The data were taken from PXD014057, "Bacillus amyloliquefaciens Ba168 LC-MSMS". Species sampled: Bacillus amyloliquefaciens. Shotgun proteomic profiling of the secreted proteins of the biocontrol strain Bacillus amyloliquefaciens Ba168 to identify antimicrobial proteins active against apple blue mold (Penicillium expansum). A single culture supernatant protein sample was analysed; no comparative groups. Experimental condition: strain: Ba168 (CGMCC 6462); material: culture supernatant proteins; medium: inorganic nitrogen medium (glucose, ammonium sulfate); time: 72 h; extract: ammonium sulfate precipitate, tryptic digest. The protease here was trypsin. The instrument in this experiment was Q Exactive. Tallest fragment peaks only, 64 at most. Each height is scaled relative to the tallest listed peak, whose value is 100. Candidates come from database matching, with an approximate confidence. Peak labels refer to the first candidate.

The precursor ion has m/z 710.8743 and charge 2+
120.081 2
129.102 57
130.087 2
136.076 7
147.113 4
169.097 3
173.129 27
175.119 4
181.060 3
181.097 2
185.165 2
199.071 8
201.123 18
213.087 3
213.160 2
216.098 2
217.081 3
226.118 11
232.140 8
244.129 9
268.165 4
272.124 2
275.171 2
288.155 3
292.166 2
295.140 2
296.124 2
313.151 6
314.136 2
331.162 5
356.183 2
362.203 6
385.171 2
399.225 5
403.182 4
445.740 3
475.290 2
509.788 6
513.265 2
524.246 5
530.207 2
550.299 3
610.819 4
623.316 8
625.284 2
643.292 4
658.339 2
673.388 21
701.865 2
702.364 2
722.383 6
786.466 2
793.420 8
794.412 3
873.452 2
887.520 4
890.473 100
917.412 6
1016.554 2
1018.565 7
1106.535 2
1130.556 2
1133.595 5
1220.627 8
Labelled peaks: y1 175.12; y2 232.14; y4 524.25; y5 623.32; y6 722.38; y7 793.42; y8 890.47; y8++ 445.74; y9 1018.57; y9++ 509.79; y10 1133.60; y11 1220.63; y11++ 610.82; b2 201.12; b3 288.16; b4 403.18; y8-NH3 873.45; b4-H2O 385.17; b5-H2O 513.27; a2 173.13; precursor-H2O++ 701.87; precursor-NH3++ 702.36; internal PA 169.10; internal DK 244.13; internal PAV 268.17; internal SDK-H2O 313.15; internal SDK 331.16; Y immonium 136.08
Leading candidate: SLSDKPAVVYEGR (prob. 99%)
Modified residues: none
Formula: C62H101N17O21
Mass error: -1.2 ppm
Cleavages seen: 10 of 12
Observed mass: 1419.734 Da